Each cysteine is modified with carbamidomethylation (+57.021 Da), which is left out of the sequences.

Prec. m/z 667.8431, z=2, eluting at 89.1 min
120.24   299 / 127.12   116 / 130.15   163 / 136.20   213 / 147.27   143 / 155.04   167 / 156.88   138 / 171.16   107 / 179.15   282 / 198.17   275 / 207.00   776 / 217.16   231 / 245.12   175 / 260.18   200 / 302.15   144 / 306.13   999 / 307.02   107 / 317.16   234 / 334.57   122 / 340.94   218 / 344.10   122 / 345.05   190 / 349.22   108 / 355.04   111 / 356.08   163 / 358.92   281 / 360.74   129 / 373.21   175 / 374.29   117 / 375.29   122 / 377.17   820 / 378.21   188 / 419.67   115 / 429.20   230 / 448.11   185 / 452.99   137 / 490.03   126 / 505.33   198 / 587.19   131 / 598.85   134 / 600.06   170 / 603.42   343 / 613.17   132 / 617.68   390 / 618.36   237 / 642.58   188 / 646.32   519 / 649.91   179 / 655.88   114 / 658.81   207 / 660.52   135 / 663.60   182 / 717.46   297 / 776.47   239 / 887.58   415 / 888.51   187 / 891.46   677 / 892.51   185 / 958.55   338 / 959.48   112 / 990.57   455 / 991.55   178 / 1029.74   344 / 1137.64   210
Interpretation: [+43.0058]-YVAAGINPMDLK, highly likely, 90%
PTMs: carbamylation on the N-terminus
Calculated mass: 1333.6700 Da
Precursor error: +1.2 ppm
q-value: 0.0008
Neutral mass: 1333.672 Da
Order taken from the database: P8-M9
Matched peaks:
130.15,y1-NH3
136.20,immonium Y
147.27,y1
179.15,a1
207.00,b1
260.18,y2
306.13,b2
349.22,a3
375.29,y3
377.17,b3
378.21,b3 13C
448.11,b4
505.33,b5
603.42,y5
618.36,b6
658.81,prec-H2O++
717.46,y6
887.58,y8
888.51,y8 13C
958.55,y9
959.48,y9 13C
1029.74,y10

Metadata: Material from Methylorubrum extorquens PA1 was analysed. Sample details: strain: PA1; material: bacterial cells; setting: in planta (Arabidopsis thaliana phyllosphere). The digestion used trypsin. Fragmentation was carried out by HCD, with Orbitrap Fusion as the instrument. MS2 resolution: low (0.5 m/z tolerance).